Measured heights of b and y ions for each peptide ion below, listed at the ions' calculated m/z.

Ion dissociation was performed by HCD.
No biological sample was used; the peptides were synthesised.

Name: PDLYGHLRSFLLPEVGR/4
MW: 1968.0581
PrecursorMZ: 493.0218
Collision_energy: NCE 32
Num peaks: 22
175.119 5 y1
213.087 9 b2
232.140 5 y2
279.156 54 y5^2+
326.171 10 b3
331.209 25 y3
396.205 7 b10^3+
433.900 5 b11^3+
460.251 25 y4
476.754 4 b8^2+
489.234 1 b4
520.270 11 b9^2+
557.304 100 y5
593.804 57 b10^2+
650.346 57 b11^2+
670.388 3 y6
683.315 1 b6
706.888 7 b12^2+
740.923 1 y13^2+
783.472 1 y7
1186.600 4 b10
1299.684 3 b11

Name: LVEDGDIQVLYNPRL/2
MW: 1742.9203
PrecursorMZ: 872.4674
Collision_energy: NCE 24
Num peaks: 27
213.160 41 b2
288.203 2 y2
342.202 14 b3
385.256 82 y3
457.229 10 b4
499.299 86 y4
514.251 5 b5
629.278 30 b6
644.356 1 y11^2+
662.362 74 y5
742.362 21 b7
766.391 14 y13^2+
775.446 100 y6
806.920 3 b14^2+
815.925 4 y14^2+
870.420 25 b8
874.515 51 y7
969.489 29 b9
1002.573 73 y8
1082.573 15 b10
1115.657 23 y9
1230.684 9 y10
1245.636 12 b11
1287.706 17 y11
1359.679 8 b12
1402.733 24 y12
1531.775 29 y13

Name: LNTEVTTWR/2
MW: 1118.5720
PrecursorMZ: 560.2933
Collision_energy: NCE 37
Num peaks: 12
175.119 27 y1
228.134 38 b2
282.150 1 y4^2+
329.182 8 b3
361.198 13 y2
458.225 1 b4
462.246 22 y3
563.294 80 y4
662.362 100 y5
791.405 48 y6
892.452 88 y7
1006.495 24 y8

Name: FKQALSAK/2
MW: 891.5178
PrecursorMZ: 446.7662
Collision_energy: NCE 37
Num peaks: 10
147.113 100 y1
218.150 36 y2
276.171 25 b2
305.182 68 y3
373.232 26 y7^2+
404.229 15 b3
418.266 27 y4
475.266 28 b4
489.303 45 y5
617.362 43 y6

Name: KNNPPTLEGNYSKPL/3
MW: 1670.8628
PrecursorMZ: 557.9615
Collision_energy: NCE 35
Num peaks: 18
132.102 10 y1
229.155 100 y2
304.176 8 y5^2+
326.674 4 b6^2+
357.188 27 b3
357.250 21 y3
444.282 29 y4
454.241 22 b4
476.248 3 b9^2+
607.345 15 y5
652.341 40 b6
721.388 8 y6
765.425 25 b7
778.409 18 y7
894.468 4 b8
907.452 9 y8
1065.532 4 b10
1121.584 3 y10

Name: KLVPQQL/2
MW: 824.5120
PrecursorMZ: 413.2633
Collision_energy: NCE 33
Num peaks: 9
132.102 24 y1
242.186 11 b2
260.160 14 y2
283.687 5 b5^2+
341.255 100 b3
438.307 10 b4
485.272 25 y4
566.366 25 b5
694.425 10 b6

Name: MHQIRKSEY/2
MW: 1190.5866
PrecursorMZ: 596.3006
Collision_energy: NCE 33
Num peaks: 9
269.107 74 b2
397.165 17 b3
505.764 15 b8^2+
530.780 67 y8^2+
682.352 15 y5
794.445 8 b6
795.436 26 y6
923.495 100 y7
1060.553 10 y8

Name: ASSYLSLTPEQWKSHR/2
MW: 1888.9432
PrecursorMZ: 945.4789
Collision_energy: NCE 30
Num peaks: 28
159.076 2 b2
175.119 9 y1
246.108 5 b3
312.178 5 y2
399.210 15 y3
409.172 10 b4
522.256 8 b5
527.305 8 y4
534.273 11 y8^2+
584.797 8 y9^2+
609.288 5 b6
641.339 4 y10^2+
684.855 15 y11^2+
713.384 8 y5
722.372 2 b7
741.397 9 y12^2+
822.928 5 y13^2+
823.420 8 b8
841.443 9 y6
866.444 6 y14^2+
909.960 2 y15^2+
970.485 2 y7
1049.515 2 b10
1067.538 100 y8
1168.586 49 y9
1281.670 19 y10
1368.702 38 y11
1481.786 10 y12

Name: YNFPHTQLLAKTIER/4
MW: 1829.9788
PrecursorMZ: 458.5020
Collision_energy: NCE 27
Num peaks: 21
175.119 7 y1
259.650 6 y4^2+
278.114 24 b2
304.162 8 y2
323.698 7 y5^2+
359.216 8 y6^2+
415.758 8 y7^2+
417.246 14 y3
437.258 55 y11^3+
469.609 100 y12^3+
472.300 9 y8^2+
518.293 35 y4
518.631 54 y13^3+
536.330 5 y9^2+
556.646 38 y14^3+
586.854 29 y10^2+
646.388 20 y5
655.383 28 y11^2+
703.909 68 y12^2+
717.425 16 y6
830.509 3 y7

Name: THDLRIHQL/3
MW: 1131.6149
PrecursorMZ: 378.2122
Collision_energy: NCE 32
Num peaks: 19
132.102 43 y1
239.114 100 b2
260.160 7 y2
312.167 32 b5^2+
333.706 8 y5^2+
354.141 61 b3
368.709 5 b6^2+
390.248 10 y6^2+
397.219 7 y3
437.238 33 b7^2+
447.761 6 y7^2+
501.267 3 b8^2+
516.291 6 y8^2+
623.326 35 b5
666.405 14 y5
736.410 20 b6
779.489 7 y6
873.469 14 b7
894.516 11 y7

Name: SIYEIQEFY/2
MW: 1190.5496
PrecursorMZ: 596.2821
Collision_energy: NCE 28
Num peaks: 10
182.081 100 y1
201.123 22 b2
329.150 35 y2
364.187 8 b3
458.192 5 y3
493.229 30 b4
586.251 8 y4
606.313 18 b5
734.372 8 b6
863.415 33 b7